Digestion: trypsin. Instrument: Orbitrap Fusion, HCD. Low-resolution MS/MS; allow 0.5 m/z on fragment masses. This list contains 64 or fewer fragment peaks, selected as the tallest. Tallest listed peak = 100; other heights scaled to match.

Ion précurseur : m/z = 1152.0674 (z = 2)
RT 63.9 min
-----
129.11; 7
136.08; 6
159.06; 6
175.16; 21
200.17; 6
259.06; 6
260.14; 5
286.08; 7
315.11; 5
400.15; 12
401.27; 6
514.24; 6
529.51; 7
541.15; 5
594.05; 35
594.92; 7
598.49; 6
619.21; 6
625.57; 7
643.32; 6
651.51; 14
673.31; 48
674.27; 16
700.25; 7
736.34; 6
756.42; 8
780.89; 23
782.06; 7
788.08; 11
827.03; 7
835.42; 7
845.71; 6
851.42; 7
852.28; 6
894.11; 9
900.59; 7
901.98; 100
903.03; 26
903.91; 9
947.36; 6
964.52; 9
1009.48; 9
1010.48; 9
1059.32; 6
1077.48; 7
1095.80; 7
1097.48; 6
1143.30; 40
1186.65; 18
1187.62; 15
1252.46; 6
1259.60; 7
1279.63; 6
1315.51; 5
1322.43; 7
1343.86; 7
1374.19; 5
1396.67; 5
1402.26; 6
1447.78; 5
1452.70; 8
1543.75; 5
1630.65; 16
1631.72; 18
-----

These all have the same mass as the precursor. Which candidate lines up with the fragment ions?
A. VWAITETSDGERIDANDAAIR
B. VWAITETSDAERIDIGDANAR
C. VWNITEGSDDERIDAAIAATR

C
The b and y ion matches total 6 for A, 5 for B and 16 for C.

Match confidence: firm
Peak identities: 159.06 (imm W), 175.16 (y1), 259.06 (y2-17), 286.08 (b2), 400.15 (b3), 514.24 (y5-17), 529.51 (y10(2+)), 594.05 (y11(2+)), 651.51 (y12(2+)), 673.31 (y7), 674.27 (y7 isotope), 780.89 (y15(2+)), 1009.48 (y19(2+)), 1143.30 (precursor-18(2+)), 1186.65 (y11), 1187.62 (y11 isotope), 1543.75 (y15-17), 1630.65 (b14), 1631.72 (b14 isotope)